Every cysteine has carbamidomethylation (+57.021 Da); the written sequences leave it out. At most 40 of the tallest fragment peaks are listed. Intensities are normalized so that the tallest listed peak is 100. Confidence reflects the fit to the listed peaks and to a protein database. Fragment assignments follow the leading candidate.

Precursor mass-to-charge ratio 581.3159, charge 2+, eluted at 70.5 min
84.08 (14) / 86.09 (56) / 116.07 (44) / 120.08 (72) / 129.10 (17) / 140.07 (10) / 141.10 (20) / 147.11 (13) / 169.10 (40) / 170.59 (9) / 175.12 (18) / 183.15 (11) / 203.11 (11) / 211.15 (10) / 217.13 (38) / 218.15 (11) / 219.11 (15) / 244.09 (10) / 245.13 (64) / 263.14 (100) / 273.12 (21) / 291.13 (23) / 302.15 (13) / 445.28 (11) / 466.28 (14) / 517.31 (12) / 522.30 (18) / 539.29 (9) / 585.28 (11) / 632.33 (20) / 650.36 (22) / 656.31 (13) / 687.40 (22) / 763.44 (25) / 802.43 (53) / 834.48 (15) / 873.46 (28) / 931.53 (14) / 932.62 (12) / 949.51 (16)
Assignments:
  175.12 y1
  522.30 y4
  650.36 y5
  763.44 y6
  834.48 y7
  931.53 y8
  466.28 y8++
  86.09 L/I immonium
  120.08 F immonium
Best hit: ETPALQSLFR [99%]
Elemental formula: C52H84N14O16 | Theoretical neutral mass: 1160.6190 Da | Precursor mass error: -1.5 ppm | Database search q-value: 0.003 | Order not shown by the fragments: E1-T2, S7-F9

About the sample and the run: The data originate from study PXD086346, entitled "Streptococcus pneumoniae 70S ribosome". The sample analysed here came from Streptococcus pneumoniae TIGR4. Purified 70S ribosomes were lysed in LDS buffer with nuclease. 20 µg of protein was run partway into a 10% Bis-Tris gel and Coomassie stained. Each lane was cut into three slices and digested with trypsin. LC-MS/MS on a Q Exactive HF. Sample conditions: strain: TIGR4; material: purified 70S ribosome; genotype: wild type; extract: in-gel trypsin digest, three gel slices. Proteins were cut into peptides with trypsin. The spectra were recorded on Q Exactive HF.